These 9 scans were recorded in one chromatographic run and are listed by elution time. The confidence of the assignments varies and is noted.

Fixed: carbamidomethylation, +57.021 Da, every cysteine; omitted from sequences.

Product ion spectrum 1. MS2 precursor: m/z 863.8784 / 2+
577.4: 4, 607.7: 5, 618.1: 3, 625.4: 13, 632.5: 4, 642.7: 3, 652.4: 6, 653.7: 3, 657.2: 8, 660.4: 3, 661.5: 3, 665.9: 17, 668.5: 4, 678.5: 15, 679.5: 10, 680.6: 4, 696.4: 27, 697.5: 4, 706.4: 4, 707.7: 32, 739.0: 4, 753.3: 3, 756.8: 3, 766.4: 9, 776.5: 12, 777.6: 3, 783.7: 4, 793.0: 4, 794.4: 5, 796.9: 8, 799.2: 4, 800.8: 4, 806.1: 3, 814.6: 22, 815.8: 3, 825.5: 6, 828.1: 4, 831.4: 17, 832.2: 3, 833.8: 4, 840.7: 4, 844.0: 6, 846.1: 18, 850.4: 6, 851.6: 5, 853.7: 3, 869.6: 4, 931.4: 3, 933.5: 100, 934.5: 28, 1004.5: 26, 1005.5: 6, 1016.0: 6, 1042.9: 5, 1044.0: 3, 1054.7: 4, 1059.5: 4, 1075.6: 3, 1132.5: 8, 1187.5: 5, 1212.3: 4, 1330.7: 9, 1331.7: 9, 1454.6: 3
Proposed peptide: NTT(ph)PTGAAPPAGM(ox)TSTR
Certainty: likely
Other possibilities: NT(ph)TPTGAAPPAGM(ox)TSTR - unlikely
Protein's organism: Mus musculus
Peak annotations, taking the likeliest candidate: y(6) at 668.5, y(9) at 933.5, y(10) at 1004.5, y(11) at 1075.6, y(12) at 1132.5, y(14) at 1330.7, y(14)^2 at 665.9, b(6) at 652.4, b(8) at 794.4, b(11) at 1059.5, y(15)-H3PO4^2 at 707.7, b(5)-H2O at 577.4, b(7)-H3PO4 at 625.4, b(7)-NH3 at 706.4, b(8)-H3PO4 at 696.4, b(16)-H3PO4 at 1454.6, a(8) at 766.4, b(8)-H3PO4+i at 697.5, y(9)+i at 934.5, y(10)+i at 1005.5, y(14)+i at 1331.7

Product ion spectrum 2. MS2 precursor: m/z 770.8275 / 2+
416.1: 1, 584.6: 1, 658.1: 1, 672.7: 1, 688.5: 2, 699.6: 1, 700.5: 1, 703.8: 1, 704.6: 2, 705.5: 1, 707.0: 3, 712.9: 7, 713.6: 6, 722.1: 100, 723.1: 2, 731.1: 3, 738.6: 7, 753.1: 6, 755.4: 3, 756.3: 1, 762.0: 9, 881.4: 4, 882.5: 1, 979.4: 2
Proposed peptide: AGFGTKGS(ph)SSSMTSR
Certainty: possible
Other possibilities: AGFGTKGSSS(ph)SMTSR - unlikely; AGFGTKGSSSS(ph)MTSR - unlikely; AGFGTKGSSSSMTS(ph)R - unlikely
Peak annotations, taking the likeliest candidate: y(7) at 755.4, y(13)^2 at 707.0, y(9)-H3PO4 at 881.4, b(8)-H3PO4 at 688.5, precursor-H3PO4^2 at 722.1, precursor-H2O^2 at 762.0, y(7)+i at 756.3, y(9)-H3PO4+i at 882.5

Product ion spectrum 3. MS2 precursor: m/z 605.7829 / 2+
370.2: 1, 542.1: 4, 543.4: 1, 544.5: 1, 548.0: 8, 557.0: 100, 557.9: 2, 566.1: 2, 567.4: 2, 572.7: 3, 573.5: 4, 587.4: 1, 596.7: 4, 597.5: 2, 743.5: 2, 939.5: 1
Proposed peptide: RGSS(ph)AESALPR
Certainty: possible
Other possibilities: RGS(ph)SAESALPR - unlikely
Protein's organism: Mus musculus
Peak annotations, taking the likeliest candidate: b(9) at 939.5, b(4)-H3PO4 at 370.2, precursor-H3PO4^2 at 557.0, precursor-H2O^2 at 596.7

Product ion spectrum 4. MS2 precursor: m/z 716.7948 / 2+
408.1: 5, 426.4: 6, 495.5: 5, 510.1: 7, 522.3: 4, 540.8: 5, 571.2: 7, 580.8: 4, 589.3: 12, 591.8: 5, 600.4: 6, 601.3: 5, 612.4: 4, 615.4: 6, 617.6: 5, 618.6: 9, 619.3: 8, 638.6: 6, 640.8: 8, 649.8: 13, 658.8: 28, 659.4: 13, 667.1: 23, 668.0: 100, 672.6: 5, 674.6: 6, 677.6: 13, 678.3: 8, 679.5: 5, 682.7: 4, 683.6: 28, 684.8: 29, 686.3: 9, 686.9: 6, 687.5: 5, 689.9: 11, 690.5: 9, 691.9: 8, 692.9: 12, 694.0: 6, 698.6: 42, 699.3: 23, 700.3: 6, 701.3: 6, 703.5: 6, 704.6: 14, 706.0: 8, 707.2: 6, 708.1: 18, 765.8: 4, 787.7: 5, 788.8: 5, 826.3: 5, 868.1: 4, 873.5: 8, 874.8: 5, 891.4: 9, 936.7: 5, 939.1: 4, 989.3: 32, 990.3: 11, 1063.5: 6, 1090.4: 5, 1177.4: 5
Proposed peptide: VGVSTPSS(ph)GAAS(ph)PR
Certainty: possible
Other possibilities: VGVSTPS(ph)SGAAS(ph)PR - unlikely; VGVST(ph)PSSGAAS(ph)PR - unlikely; VGVSTPS(ph)S(ph)GAASPR - unlikely
Protein's organism: Mus musculus
Peak annotations, taking the likeliest candidate: y(9) at 989.3, y(10) at 1090.4, y(11) at 1177.4, y(11)^2 at 589.3, y(9)-H3PO4 at 891.4, b(5)-H2O at 426.4, b(12)-H3PO4 at 1063.5, precursor-H3PO4^2 at 668.0, precursor-H2O^2 at 708.1, y(9)+i at 990.3

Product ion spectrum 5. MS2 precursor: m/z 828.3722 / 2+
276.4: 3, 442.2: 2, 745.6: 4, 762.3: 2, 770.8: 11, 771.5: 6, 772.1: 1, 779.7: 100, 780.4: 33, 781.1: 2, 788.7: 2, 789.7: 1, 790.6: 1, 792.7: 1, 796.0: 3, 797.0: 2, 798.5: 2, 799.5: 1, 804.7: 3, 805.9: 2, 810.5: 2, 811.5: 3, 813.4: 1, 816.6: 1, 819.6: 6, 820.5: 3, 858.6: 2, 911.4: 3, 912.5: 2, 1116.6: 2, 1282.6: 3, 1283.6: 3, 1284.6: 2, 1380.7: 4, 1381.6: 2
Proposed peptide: RSES(ph)SGNLPSVADTR
Certainty: likely
Other possibilities: RS(ph)ESSGNLPSVADTR - unlikely; RSESS(ph)GNLPSVADTR - unlikely
Protein's organism: Mus musculus
Peak annotations, taking the likeliest candidate: y(2) at 276.4, y(7) at 745.6, b(8) at 911.4, b(13) at 1380.7, b(4)-H3PO4 at 442.2, b(7)-H2O at 780.4, b(13)-H3PO4 at 1282.6, precursor-H3PO4^2 at 779.7, precursor-H2O^2 at 819.6, b(8)+i at 912.5, b(13)+i at 1381.6

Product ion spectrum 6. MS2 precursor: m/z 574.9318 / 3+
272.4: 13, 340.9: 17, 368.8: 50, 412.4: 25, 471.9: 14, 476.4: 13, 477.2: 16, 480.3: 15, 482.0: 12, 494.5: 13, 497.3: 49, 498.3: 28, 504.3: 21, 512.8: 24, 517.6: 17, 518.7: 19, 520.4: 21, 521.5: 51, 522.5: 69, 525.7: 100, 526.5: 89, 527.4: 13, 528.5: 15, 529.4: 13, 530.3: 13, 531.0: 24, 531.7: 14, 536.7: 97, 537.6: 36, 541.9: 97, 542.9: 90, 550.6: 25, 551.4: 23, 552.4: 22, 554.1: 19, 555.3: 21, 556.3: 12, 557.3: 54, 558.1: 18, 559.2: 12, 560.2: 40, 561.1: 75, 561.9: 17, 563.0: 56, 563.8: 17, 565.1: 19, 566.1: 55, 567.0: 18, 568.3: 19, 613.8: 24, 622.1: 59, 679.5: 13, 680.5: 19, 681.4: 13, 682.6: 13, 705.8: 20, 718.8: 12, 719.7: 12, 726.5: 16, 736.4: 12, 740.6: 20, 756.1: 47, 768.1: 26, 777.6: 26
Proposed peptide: ENPPS(ph)PPTSPAAPQPR
Certainty: probable
Other possibilities: ENPPSPPTS(ph)PAAPQPR - unlikely
Chemical formula: C71H112N21O27P
Share of listed intensity explained: 12%
Protein's organism: Mus musculus
Peak annotations, taking the likeliest candidate: y(4) at 497.3, y(5) at 568.3, y(7) at 736.4, y(7)^2 at 368.8, y(8)^2 at 412.4, y(11)^2 at 560.2, y(14)^2 at 740.6, b(12)^2 or b(13)-H3PO4^2 at 613.8

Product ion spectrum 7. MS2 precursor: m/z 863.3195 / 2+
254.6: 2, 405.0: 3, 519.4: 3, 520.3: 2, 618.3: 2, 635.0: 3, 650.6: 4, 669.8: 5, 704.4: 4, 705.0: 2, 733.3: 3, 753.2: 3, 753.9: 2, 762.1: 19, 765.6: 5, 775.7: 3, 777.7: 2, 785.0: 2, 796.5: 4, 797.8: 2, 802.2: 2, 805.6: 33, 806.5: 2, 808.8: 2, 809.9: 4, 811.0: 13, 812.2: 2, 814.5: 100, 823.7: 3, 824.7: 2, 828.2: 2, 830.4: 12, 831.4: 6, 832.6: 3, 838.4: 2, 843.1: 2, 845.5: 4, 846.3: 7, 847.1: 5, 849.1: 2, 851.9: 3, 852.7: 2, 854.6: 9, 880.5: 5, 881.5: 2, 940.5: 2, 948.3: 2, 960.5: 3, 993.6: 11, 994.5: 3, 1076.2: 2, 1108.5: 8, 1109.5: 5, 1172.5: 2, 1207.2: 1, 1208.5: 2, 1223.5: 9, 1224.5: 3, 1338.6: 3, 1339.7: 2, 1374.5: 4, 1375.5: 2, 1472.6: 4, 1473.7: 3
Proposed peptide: RPPPAMDDLDDDS(ph)DS
Certainty: confident
Chemical formula: C65H101N18O33PS
Share of listed intensity explained: 64%
Protein's organism: Mus musculus
Peak annotations: y(5) at 618.3, y(6) at 733.3, y(7) at 846.3, y(9) at 1076.2, y(13) at 1472.6, b(5) at 519.4, b(6) at 650.6, b(7) at 765.6, b(8) at 880.5, b(9) at 993.6, b(10) at 1108.5, b(11) at 1223.5, b(12) at 1338.6, b(14)^2 at 811.0, y(4)-H3PO4 at 405.0, y(5)-H3PO4 at 520.3, y(13)-H3PO4 at 1374.5, b(13)-H3PO4^2 at 704.4, b(14)-H3PO4^2 at 762.1, precursor-H3PO4^2 at 814.5, precursor-H2O^2 at 854.6, y(7)+i at 847.1, b(8)+i at 881.5, b(9)+i at 994.5, b(11)+i at 1224.5, b(12)+i at 1339.7, y(13)+i at 1473.7

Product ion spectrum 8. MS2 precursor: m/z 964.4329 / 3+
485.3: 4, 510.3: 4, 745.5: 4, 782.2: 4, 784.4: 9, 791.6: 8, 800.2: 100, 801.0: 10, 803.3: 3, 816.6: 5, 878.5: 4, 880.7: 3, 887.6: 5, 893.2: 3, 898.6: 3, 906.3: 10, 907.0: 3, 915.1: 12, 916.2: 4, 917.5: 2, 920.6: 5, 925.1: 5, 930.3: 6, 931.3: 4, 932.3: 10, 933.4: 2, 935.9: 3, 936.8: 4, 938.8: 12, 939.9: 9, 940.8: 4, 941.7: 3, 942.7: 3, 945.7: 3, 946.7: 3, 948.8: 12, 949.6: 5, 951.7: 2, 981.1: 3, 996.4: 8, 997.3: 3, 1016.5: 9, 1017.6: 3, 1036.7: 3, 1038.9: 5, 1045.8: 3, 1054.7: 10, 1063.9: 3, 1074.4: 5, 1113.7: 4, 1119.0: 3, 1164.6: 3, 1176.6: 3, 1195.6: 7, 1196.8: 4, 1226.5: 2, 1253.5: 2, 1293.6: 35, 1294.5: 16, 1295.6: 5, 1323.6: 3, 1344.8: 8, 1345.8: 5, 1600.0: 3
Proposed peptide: RSS(ph)LMEPDPAEPPSTTVEAANGAEQAR
Certainty: possible
Other possibilities: RS(ph)SLMEPDPAEPPSTTVEAANGAEQAR - possible
Protein's organism: Mus musculus
Peak annotations, taking the likeliest candidate: y(7) at 745.5, y(8) at 816.6, y(9) at 887.6, y(10) at 1016.5, y(16)^2 at 800.2, y(19)^2 at 948.8, y(21)^2 at 1054.7, y(22)^2 at 1119.0, b(6) at 784.4, b(8) at 996.4, b(10) at 1164.6, b(11) at 1293.6, b(17)^2 at 938.8, b(25)^2 at 1323.6, y(4)-H2O at 485.3, b(11)-H3PO4 at 1195.6, b(8)+i at 997.3, y(10)+i at 1017.6, b(11)-H3PO4+i at 1196.8, b(11)+i at 1294.5

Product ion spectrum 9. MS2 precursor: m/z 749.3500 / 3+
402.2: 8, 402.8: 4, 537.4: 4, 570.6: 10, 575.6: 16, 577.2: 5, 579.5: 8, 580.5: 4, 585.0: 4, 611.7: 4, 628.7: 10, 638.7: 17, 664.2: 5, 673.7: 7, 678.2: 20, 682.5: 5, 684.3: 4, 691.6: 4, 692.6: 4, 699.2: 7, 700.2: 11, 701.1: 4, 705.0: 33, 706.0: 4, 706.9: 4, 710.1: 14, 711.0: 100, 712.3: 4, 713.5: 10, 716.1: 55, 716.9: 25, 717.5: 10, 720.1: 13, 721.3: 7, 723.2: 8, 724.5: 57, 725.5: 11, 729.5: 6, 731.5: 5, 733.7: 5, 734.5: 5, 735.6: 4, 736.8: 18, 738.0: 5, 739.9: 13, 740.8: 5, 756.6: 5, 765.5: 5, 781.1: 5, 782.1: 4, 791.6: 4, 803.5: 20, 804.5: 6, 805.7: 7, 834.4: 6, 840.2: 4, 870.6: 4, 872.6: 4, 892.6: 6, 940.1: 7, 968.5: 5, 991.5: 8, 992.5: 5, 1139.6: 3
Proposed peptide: SLS(ph)PAKEVVSS(ph)PTPESTTLR
Certainty: possible
Other possibilities: SLS(ph)PAKEVVSSPT(ph)PESTTLR - unlikely; S(ph)LSPAKEVVSS(ph)PTPESTTLR - unlikely; S(ph)LSPAKEVVSSPT(ph)PESTTLR - unlikely
Protein's organism: Mus musculus
Peak annotations, taking the likeliest candidate: y(5) at 577.2, y(7) at 803.5, y(7)^2 at 402.2, y(17)^2 at 940.1, b(6) at 664.2, b(8) at 892.6, b(9) at 991.5, b(13)-H2O^2 at 713.5, y(11)^2 or y(12)-H3PO4^2 at 628.7, y(12)^2 or y(13)-H3PO4^2 at 678.2, y(7)+i at 804.5, b(9)+i at 992.5

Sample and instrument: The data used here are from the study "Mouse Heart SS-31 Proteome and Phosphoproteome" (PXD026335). In terms of species, the sample is from Mus musculus. Proteolysis: trypsin. How were the ions fragmented? By CID. Low-resolution MS/MS; allow 0.5 m/z on fragment masses.